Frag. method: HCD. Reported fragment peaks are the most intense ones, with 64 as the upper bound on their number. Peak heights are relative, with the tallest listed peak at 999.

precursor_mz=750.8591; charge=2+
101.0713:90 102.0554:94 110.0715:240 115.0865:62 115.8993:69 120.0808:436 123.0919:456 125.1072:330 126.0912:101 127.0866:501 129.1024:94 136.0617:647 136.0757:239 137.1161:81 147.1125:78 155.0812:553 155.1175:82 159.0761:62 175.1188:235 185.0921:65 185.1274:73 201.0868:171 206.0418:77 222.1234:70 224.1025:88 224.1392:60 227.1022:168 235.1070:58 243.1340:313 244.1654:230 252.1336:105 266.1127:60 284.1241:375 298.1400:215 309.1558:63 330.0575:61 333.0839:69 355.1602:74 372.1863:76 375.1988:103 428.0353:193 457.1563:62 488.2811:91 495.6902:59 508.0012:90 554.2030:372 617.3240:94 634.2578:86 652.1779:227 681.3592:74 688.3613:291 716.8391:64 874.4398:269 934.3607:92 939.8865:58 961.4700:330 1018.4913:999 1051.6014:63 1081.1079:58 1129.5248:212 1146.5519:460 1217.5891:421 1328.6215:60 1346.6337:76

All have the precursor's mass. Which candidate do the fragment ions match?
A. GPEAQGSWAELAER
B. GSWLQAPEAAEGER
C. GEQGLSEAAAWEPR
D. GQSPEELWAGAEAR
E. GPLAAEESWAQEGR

Best fit: A

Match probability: 0.99
Assigned peaks: [(101.0713, "imm Q"), (102.0554, "imm E"), (127.0866, "a2"), (155.0812, "b2"), (175.1188, "y1"), (185.1274, "internal LA"), (201.0868, "internal EA"), (227.1022, "internal PE"), (243.1340, "internal EL"), (266.1127, "b3-H2O"), (284.1241, "b3"), (298.1400, "internal PEA"), (355.1602, "b4"), (375.1988, "y3"), (488.2811, "y4"), (617.3240, "y5"), (688.3613, "y6"), (874.4398, "y7"), (961.4700, "y8"), (1018.4913, "y9"), (1129.5248, "y10-NH3"), (1146.5519, "y10"), (1217.5891, "y11"), (1328.6215, "y12-H2O"), (1346.6337, "y12")]